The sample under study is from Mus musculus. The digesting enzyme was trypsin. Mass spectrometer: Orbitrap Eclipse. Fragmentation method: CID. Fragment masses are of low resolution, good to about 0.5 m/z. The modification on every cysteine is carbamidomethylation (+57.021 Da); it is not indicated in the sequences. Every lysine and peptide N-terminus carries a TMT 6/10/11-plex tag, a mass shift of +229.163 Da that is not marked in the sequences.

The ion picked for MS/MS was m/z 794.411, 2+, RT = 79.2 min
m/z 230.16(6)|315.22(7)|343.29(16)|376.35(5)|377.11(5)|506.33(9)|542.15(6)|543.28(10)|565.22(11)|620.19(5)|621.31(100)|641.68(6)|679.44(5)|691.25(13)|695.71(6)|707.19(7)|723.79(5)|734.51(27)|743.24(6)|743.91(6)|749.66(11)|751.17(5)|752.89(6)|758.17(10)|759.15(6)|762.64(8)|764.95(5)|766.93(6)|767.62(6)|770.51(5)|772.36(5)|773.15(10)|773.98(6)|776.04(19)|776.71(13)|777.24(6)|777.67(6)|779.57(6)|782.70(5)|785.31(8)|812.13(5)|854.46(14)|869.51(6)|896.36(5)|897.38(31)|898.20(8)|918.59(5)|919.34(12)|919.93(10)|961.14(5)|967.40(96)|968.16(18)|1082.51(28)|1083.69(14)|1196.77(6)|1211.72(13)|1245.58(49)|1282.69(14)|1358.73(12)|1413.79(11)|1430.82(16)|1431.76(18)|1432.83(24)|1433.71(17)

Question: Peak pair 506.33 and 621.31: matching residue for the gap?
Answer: gap=114.98; residue=aspartate (D); residue mass=115.03

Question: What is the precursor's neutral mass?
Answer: M = (m/z − 1.00728) × 2 = 1586.807 Da.

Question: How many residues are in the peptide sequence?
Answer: Residue count: 10.

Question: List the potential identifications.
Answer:
  LYDLYWQAMR - very high, 99%

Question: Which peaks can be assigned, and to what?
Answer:
| m/z | ion |
|---|---|
| 315.22 | a_1 |
| 343.29 | b_1 |
| 377.11 | y_3 |
| 506.33 | b_2 |
| 621.31 | b_3 |
| 691.25 | y_5 |
| 734.51 | b_4 |
| 854.46 | y_6 |
| 869.51 | a_5 |
| 897.38 | b_5 |
| 898.20 | b_5 isotope |
| 967.40 | y_7 |
| 1082.51 | y_8 |
| 1211.72 | b_7 |
| 1245.58 | y_9 |
| 1282.69 | b_8 |
| 1413.79 | b_9 |

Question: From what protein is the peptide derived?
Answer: Myb-binding protein 1A (Mybbp1a, Q7TPV4), residues 1132 to 1141.

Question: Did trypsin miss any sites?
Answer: No missed sites.